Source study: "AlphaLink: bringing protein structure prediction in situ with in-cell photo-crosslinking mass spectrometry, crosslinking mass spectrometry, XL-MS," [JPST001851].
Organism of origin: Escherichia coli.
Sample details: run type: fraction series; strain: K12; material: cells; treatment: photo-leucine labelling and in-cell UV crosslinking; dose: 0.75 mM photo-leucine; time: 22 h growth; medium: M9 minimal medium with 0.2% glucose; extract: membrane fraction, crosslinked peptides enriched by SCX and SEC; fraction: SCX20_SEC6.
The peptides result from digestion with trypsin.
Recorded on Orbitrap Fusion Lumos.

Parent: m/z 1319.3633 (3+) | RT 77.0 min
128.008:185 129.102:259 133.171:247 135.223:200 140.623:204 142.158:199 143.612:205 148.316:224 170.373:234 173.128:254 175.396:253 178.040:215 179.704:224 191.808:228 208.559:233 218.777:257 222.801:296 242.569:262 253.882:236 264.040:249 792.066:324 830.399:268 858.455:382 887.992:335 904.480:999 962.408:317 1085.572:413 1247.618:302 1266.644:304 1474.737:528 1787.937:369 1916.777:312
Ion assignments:
904.480,y8
1474.737,y13
1085.572,y20(2+)
1247.618,b12
858.455,b16(2+)
129.102,y1-18
173.128,a2
Best match: SLVSDDKKDTGTIEIIAPLSGEIVNIEDVPDVVFAEK (confidence 60%); or anything else (confidence 40%)